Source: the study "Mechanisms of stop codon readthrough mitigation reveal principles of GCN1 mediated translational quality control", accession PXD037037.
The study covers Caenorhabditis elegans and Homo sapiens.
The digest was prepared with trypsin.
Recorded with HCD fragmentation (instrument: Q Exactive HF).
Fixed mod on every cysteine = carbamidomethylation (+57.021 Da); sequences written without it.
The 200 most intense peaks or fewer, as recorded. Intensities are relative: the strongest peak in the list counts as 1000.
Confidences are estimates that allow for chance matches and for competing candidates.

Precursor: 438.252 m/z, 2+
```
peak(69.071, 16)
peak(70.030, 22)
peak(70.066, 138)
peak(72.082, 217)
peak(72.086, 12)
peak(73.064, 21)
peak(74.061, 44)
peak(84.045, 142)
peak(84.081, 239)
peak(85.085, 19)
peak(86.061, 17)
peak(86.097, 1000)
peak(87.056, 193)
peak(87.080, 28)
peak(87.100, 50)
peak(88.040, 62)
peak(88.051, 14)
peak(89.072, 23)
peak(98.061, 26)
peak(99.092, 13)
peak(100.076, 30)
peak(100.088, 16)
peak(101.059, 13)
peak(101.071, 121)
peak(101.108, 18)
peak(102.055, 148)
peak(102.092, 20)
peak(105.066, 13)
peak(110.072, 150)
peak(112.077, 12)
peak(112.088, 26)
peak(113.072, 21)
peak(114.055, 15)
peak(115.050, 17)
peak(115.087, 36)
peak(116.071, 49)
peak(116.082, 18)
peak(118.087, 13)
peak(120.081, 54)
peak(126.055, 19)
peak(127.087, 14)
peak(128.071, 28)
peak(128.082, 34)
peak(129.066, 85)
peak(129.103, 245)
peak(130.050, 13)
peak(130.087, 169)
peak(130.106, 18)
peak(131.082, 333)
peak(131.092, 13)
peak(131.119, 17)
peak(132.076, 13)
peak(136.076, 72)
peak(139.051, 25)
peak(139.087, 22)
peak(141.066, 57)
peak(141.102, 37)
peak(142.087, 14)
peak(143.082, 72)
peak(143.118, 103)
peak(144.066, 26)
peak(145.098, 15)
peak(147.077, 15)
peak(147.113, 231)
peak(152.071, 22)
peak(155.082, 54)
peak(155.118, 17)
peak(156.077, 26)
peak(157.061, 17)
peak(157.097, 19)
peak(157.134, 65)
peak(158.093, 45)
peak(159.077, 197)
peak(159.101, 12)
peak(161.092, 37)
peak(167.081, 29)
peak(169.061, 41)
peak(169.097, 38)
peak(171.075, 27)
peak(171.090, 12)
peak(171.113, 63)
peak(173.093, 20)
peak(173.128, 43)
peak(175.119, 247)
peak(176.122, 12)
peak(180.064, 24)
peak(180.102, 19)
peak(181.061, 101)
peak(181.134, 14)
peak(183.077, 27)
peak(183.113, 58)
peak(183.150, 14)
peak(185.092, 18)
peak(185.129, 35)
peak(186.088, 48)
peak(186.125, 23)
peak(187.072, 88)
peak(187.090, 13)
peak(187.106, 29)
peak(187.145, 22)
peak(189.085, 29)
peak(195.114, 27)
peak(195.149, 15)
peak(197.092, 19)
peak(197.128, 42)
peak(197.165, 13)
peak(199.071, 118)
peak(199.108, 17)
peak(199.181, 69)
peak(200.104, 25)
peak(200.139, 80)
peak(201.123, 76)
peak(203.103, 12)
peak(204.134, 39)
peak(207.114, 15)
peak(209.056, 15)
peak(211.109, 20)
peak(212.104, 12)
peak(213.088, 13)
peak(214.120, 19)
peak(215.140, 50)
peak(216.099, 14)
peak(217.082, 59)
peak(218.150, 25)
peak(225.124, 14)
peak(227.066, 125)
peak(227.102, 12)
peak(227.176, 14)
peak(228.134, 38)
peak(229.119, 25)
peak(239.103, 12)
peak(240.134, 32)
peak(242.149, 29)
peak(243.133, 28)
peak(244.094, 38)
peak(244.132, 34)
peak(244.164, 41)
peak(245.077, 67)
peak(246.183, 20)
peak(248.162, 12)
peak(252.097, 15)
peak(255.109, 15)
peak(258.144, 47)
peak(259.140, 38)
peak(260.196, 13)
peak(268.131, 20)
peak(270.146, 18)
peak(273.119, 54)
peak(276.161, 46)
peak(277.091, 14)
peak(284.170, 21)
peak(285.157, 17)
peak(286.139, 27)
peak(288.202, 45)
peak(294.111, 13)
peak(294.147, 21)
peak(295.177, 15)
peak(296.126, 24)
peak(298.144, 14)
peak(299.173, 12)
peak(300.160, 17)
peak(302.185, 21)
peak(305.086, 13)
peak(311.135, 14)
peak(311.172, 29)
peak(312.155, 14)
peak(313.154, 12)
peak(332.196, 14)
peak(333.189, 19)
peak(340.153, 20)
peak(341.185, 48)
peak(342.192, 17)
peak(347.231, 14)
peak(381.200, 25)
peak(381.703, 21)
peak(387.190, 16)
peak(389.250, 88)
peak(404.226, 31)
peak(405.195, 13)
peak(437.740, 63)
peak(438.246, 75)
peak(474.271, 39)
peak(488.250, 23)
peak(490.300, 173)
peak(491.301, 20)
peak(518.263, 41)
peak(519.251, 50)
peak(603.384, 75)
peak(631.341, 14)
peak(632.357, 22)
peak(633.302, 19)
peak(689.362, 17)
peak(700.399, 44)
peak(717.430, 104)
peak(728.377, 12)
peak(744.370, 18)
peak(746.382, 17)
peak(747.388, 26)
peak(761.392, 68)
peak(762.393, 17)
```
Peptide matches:
1. SANLTLTR (99%)
Formula: C36H66N12O13; Monoisotopic mass: 874.4872 Da; Matched intensity: 29%; Cleavages seen: 5 of 7; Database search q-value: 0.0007; From protein: Major sperm protein (C35E7.9, O61765); Organism: Caenorhabditis elegans; Observed mass: 874.489 Da; Order not shown by the fragments: S1-A2, L6-T7
Identified fragments:
86.097	imm L/I
131.082	a(2)
175.119	y(1)
159.077	b(2)
87.056	imm N
490.300	y(4)
717.430	y(6)
389.250	y(3)
603.384	y(5)
141.066	b(2)-H2O
273.119	b(3)
87.100	imm L/I isotope
158.093	y(1)-NH3
74.061	imm T
700.399	y(6)-NH3
259.140	y(2)-NH3
112.088	imm R-NH3
491.301	y(4) isotope
255.109	b(3)-H2O
176.122	y(1) isotope
299.173	int ANL